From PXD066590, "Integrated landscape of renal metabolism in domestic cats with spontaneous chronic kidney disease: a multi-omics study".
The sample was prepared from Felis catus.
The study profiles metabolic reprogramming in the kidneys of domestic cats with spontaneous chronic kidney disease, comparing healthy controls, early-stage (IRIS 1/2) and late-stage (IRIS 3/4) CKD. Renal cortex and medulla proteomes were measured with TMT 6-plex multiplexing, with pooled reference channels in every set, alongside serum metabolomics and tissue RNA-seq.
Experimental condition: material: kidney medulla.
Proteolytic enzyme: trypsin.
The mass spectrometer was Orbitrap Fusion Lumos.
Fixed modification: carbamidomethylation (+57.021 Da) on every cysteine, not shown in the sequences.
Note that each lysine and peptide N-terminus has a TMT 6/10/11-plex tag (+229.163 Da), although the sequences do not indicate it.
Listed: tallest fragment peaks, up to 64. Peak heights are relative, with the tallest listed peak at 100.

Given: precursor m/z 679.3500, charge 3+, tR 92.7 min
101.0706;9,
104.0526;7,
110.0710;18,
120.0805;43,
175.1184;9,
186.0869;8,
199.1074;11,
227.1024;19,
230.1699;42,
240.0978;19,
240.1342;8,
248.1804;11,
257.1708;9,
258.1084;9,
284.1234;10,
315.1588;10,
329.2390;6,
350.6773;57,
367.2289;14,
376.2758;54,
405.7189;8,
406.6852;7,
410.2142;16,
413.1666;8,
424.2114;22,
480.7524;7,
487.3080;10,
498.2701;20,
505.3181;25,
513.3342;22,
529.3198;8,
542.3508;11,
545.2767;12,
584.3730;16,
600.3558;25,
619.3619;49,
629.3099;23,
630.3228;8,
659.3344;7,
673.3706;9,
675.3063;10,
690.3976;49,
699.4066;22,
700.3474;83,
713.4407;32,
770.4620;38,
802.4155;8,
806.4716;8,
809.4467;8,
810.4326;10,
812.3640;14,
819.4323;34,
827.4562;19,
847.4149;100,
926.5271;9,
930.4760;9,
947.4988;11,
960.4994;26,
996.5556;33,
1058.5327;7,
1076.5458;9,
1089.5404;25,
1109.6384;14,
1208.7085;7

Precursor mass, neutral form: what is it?
Subtract 1.00728 from the m/z and multiply the result by 3: 2035.028 Da.

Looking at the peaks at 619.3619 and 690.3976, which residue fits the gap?
The residue matching the gap of 71.0357 is alanine (A), residue mass 71.0371.

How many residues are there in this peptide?
Its length is 13 residues.

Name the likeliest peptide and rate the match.
* HMMAFIEQEANEK, 99%

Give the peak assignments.
847.4149 b5, 700.3474 b4, 350.6773 b4^2+, 376.2758 y1, 619.3619 y3, 690.3976 y4, 120.0805 F immonium, 230.1699 tag ion, 960.4994 b6, 1089.5404 b7, 505.3181 y2, 629.3099 b3, 424.2114 b5^2+, 498.2701 b2, 240.0978 internal EQ-18, 110.0710 H immonium, 367.2289 b1, 545.2767 b7^2+, 947.4988 y6, 487.3080 y2-18, 315.1588 b3^2+, 258.1084 internal EQ, 930.4760 y6-17, 1076.5458 y7, 101.0706 Q immonium, 673.3706 y4-17, 802.4155 y5-17, 186.0869 internal AN, 104.0526 M immonium, 1058.5327 y7-18, 480.7524 b6^2+

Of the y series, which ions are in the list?
y1, y2, y3, y4, y6 and y7.